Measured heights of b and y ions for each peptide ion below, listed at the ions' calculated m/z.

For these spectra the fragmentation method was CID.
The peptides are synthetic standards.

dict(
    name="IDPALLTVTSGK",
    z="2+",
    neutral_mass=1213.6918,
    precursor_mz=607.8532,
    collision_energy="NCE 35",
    msms=[(229.118, 0.030, "b2+"), (291.166, 0.020, "y3+"), (392.214, 0.030, "y4+"), (397.208, 0.020, "b4+"), (491.282, 0.030, "y5+"), (493.798, 1.000, "y10++"), (510.292, 0.080, "b5+"), (551.311, 0.020, "y11++"), (592.330, 0.080, "y6+"), (623.376, 0.060, "b6+"), (705.414, 0.100, "y7+"), (724.424, 0.020, "b7+"), (818.498, 0.040, "y8+"), (823.492, 0.020, "b8+"), (889.535, 0.010, "y9+"), (924.540, 0.020, "b9+"), (986.588, 0.160, "y10+")]
)

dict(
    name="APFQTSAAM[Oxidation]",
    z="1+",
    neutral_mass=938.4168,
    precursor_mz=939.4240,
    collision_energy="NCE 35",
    msms=[(308.127, 0.010, "y3+"), (316.166, 0.020, "b3+"), (395.159, 0.040, "y4+"), (444.224, 0.200, "b4+"), (496.207, 0.140, "y5+"), (545.272, 0.290, "b5+"), (624.266, 0.170, "y6+"), (632.304, 0.220, "b6+"), (703.341, 0.700, "b7+"), (771.334, 0.180, "y7+"), (774.378, 1.000, "b8+"), (868.387, 0.080, "y8+")]
)

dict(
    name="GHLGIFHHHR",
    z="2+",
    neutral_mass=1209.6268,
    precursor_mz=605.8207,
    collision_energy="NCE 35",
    msms=[(175.119, 0.050, "y1+"), (195.088, 0.220, "b2+"), (308.172, 0.290, "b3+"), (312.178, 0.300, "y2+"), (313.176, 0.030, "b6++"), (365.193, 0.150, "b4+"), (367.186, 0.020, "y5++"), (423.728, 0.020, "y6++"), (449.237, 0.560, "y3+"), (450.235, 0.230, "b8++"), (452.238, 0.050, "y7++"), (478.277, 0.340, "b5+"), (508.780, 0.940, "y8++"), (518.765, 0.020, "b9++"), (577.310, 0.060, "y9++"), (586.296, 0.460, "y4+"), (625.346, 0.240, "b6+"), (733.364, 0.840, "y5+"), (762.405, 0.390, "b7+"), (846.448, 0.170, "y6+"), (899.464, 0.410, "b8+"), (903.470, 1.000, "y7+"), (1016.554, 0.430, "y8+"), (1036.522, 0.360, "b9+")]
)

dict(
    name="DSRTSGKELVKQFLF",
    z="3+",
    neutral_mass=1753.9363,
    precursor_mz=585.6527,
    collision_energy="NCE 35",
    msms=[(166.086, 0.020, "y1+"), (279.170, 0.030, "y2+"), (359.167, 0.020, "b3+"), (366.685, 0.030, "b7++"), (431.207, 0.120, "b8++"), (460.215, 0.020, "b4+"), (487.749, 0.110, "b9++"), (512.297, 0.010, "y8++"), (537.283, 0.220, "b10++"), (547.247, 0.380, "b5+"), (554.297, 0.030, "y4+"), (576.345, 0.080, "y9++"), (601.330, 0.060, "b11++"), (604.269, 0.050, "b6+"), (665.360, 0.090, "b12++"), (682.392, 0.090, "y5+"), (732.363, 0.110, "b7+"), (738.894, 0.300, "b13++"), (781.461, 0.100, "y6+"), (795.436, 1.000, "b14++"), (861.406, 0.020, "b8+"), (894.545, 0.050, "y7+"), (1023.587, 0.020, "y8+"), (1073.559, 0.020, "b10+")]
)

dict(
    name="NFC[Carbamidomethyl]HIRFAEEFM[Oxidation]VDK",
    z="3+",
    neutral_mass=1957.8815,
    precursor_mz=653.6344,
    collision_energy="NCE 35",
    msms=[(262.119, 0.069, "b2+"), (361.208, 0.046, "y3+"), (392.681, 0.023, "y6++"), (414.700, 0.092, "b6++"), (422.149, 0.069, "b3+"), (488.235, 0.103, "b7++"), (508.244, 0.046, "y4+"), (523.753, 0.138, "b8++"), (559.208, 0.103, "b4+"), (644.306, 0.931, "y10++"), (672.292, 0.069, "b5+"), (700.848, 0.218, "y11++"), (726.330, 0.069, "b11++"), (769.377, 0.506, "y12++"), (784.355, 0.080, "y6+"), (799.848, 0.092, "b12++"), (828.393, 0.034, "b6+"), (849.382, 1.000, "b13++"), (906.895, 0.218, "b14++"), (913.397, 0.126, "y7+"), (922.927, 0.069, "y14++"), (975.462, 0.011, "b7+"), (984.434, 0.034, "y8+"), (1046.499, 0.034, "b8+"), (1131.503, 0.092, "y9+")]
)

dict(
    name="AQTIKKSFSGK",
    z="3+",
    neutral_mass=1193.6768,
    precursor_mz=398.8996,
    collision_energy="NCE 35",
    msms=[(200.103, 0.160, "b2+"), (263.137, 0.030, "y5++"), (291.166, 0.060, "y3+"), (301.151, 0.030, "b3+"), (327.184, 0.170, "y6++"), (335.716, 0.030, "b6++"), (379.232, 0.050, "b7++"), (391.232, 0.050, "y7++"), (438.235, 0.070, "y4+"), (447.774, 0.110, "y8++"), (498.298, 1.000, "y9++"), (525.267, 0.170, "y5+"), (562.327, 0.090, "y10++"), (653.362, 0.060, "y6+"), (670.425, 0.030, "b6+"), (781.457, 0.040, "y7+")]
)

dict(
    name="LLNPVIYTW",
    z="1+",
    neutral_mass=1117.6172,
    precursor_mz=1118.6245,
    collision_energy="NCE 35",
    msms=[(341.218, 0.020, "b3+"), (469.208, 0.020, "y3+"), (537.340, 0.310, "b5+"), (582.292, 0.040, "y4+"), (650.424, 0.760, "b6+"), (778.413, 0.710, "y6+"), (813.487, 0.850, "b7+"), (892.456, 0.210, "y7+"), (914.535, 1.000, "b8+")]
)

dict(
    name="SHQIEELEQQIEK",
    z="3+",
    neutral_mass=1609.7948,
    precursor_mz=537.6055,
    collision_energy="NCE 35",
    msms=[(276.155, 0.090, "y2+"), (298.145, 0.020, "b5++"), (323.182, 0.040, "y5++"), (353.157, 0.020, "b3+"), (362.667, 0.040, "b6++"), (387.703, 0.060, "y6++"), (389.239, 0.060, "y3+"), (419.209, 0.280, "b7++"), (444.245, 0.110, "y7++"), (466.241, 0.040, "b4+"), (483.730, 0.410, "b8++"), (508.767, 0.040, "y8++"), (517.298, 0.080, "y4+"), (547.759, 0.040, "b9++"), (595.283, 0.070, "b5+"), (611.789, 0.110, "b10++"), (645.357, 0.300, "y5+"), (668.331, 0.320, "b11++"), (724.326, 0.270, "b6+"), (732.852, 1.000, "b12++"), (774.399, 0.250, "y6+"), (837.410, 0.080, "b7+"), (887.483, 0.030, "y7+"), (966.453, 0.030, "b8+"), (1016.526, 0.010, "y8+")]
)

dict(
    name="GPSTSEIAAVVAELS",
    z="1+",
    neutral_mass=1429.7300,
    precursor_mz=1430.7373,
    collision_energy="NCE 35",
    msms=[(672.320, 0.050, "b7+"), (743.357, 0.050, "b8+"), (759.425, 0.010, "y8+"), (814.394, 0.090, "b9+"), (872.509, 0.020, "y9+"), (913.463, 0.280, "b10+"), (1012.531, 0.270, "b11+"), (1083.568, 0.190, "b12+"), (1212.611, 0.510, "b13+"), (1325.695, 1.000, "b14+")]
)

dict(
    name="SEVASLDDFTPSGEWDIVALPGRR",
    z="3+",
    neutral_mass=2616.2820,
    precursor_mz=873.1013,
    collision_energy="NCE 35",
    msms=[(316.150, 0.040, "b3+"), (335.211, 0.010, "y6++"), (384.746, 0.020, "y7++"), (387.187, 0.040, "b4+"), (441.288, 0.010, "y8++"), (474.219, 0.030, "b5+"), (485.294, 0.020, "y4+"), (498.801, 0.020, "y9++"), (587.304, 0.050, "b6+"), (591.841, 0.010, "y10++"), (656.362, 0.010, "y11++"), (684.873, 0.040, "y12++"), (702.330, 0.060, "b7+"), (728.389, 0.040, "y13++"), (768.484, 0.080, "y7+"), (776.915, 0.890, "y14++"), (817.357, 0.060, "b8+"), (827.439, 0.520, "y15++"), (881.568, 0.010, "y8+"), (900.973, 0.380, "y16++"), (958.487, 0.360, "y17++"), (964.426, 0.070, "b9+"), (996.595, 0.010, "y9+"), (1016.000, 1.000, "y18++"), (1065.474, 0.110, "b10+"), (1072.542, 0.340, "y19++"), (1116.058, 0.560, "y20++"), (1151.577, 0.460, "y21++"), (1201.111, 0.110, "y22++")]
)

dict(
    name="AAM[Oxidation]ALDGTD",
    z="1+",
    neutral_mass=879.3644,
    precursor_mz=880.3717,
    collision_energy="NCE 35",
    msms=[(361.154, 0.050, "b4+"), (474.238, 0.320, "b5+"), (520.225, 0.030, "y5+"), (589.265, 0.350, "b6+"), (591.262, 0.080, "y6+"), (646.286, 0.170, "b7+"), (738.297, 0.120, "y7+"), (747.334, 1.000, "b8+"), (809.335, 0.030, "y8+")]
)

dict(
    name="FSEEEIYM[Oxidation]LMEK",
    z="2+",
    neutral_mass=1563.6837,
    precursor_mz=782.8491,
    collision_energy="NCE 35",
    msms=[(235.108, 0.020, "b2+"), (276.155, 0.090, "y2+"), (364.150, 0.030, "b3+"), (407.196, 0.130, "y3+"), (415.693, 0.010, "y6++"), (472.235, 0.020, "y7++"), (493.193, 0.120, "b4+"), (520.280, 0.190, "y4+"), (536.756, 0.200, "y8++"), (601.278, 0.030, "y9++"), (622.235, 0.170, "b5+"), (665.799, 0.050, "y10++"), (667.315, 0.380, "y5+"), (709.315, 0.090, "y11++"), (735.320, 0.390, "b6+"), (830.379, 1.000, "y6+"), (898.383, 0.190, "b7+"), (943.463, 0.350, "y7+"), (1045.418, 0.100, "b8+"), (1072.505, 0.350, "y8+"), (1158.502, 0.100, "b9+"), (1201.548, 0.190, "y9+"), (1289.543, 0.120, "b10+"), (1330.591, 0.080, "y10+"), (1417.623, 0.020, "y11+"), (1418.585, 0.150, "b11+")]
)

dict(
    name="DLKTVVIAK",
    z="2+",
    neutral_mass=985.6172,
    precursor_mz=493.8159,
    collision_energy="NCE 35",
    msms=[(147.113, 0.030, "y1+"), (218.150, 0.060, "y2+"), (229.118, 0.030, "b2+"), (331.234, 0.040, "y3+"), (357.213, 0.030, "b3+"), (379.760, 0.410, "y7++"), (385.245, 0.020, "b7++"), (430.302, 0.060, "y4+"), (436.302, 1.000, "y8++"), (458.261, 0.050, "b4+"), (529.371, 0.110, "y5+"), (557.329, 0.020, "b5+"), (630.419, 0.570, "y6+"), (656.398, 0.040, "b6+"), (758.513, 0.200, "y7+"), (769.482, 0.050, "b7+"), (840.519, 0.060, "b8+")]
)

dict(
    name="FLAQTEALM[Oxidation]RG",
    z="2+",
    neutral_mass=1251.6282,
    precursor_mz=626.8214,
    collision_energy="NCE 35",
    msms=[(232.140, 0.061, "y2+"), (261.160, 0.273, "b2+"), (282.152, 0.071, "y5++"), (332.197, 0.131, "b3+"), (346.673, 0.020, "y6++"), (379.176, 0.202, "y3+"), (397.197, 0.040, "y7++"), (460.255, 0.141, "b4+"), (461.227, 0.091, "y8++"), (492.260, 0.232, "y4+"), (496.745, 0.252, "y9++"), (553.287, 0.151, "y10++"), (561.303, 0.182, "b5+"), (563.297, 0.455, "y5+"), (589.305, 1.000, "b10++"), (690.346, 0.081, "b6+"), (692.340, 0.344, "y6+"), (761.383, 0.071, "b7+"), (793.387, 0.626, "y7+"), (874.467, 0.101, "b8+"), (921.446, 0.323, "y8+"), (992.483, 0.707, "y9+"), (1021.502, 0.051, "b9+"), (1105.567, 0.020, "y10+")]
)